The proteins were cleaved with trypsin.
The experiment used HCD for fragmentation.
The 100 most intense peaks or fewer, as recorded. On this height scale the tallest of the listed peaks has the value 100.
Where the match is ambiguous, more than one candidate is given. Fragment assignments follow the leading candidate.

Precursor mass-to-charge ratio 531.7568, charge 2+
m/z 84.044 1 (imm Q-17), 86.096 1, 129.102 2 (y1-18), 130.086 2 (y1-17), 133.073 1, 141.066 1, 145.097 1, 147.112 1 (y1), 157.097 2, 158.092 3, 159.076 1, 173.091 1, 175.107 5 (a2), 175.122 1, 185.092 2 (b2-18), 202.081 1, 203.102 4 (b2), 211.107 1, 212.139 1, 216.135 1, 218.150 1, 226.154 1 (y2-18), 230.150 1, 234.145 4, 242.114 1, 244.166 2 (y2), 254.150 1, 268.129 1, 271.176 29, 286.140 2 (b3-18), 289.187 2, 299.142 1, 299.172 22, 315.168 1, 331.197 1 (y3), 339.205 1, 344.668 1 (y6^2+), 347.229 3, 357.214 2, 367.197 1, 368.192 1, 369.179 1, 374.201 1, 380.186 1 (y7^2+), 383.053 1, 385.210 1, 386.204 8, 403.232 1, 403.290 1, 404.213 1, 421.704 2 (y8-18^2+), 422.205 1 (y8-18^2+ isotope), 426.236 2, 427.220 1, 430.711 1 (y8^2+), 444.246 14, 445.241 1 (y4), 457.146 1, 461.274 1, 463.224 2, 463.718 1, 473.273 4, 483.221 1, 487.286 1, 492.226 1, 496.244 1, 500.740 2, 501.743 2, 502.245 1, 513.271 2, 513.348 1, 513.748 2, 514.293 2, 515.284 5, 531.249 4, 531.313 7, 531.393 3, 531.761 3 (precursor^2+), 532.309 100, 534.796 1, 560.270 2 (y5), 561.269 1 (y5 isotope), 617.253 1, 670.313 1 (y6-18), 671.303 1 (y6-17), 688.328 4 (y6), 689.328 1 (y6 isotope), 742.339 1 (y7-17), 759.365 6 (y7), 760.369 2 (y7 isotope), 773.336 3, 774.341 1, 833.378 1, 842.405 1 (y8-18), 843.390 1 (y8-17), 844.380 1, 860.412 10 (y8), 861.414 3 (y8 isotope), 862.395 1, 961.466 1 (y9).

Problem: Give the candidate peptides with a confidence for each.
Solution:
* TTTAQDNSPK: 99%

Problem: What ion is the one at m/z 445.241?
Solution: The peak at m/z 445.241 belongs to y4, i.e. the last 4 residues (NSPK), charge 1+.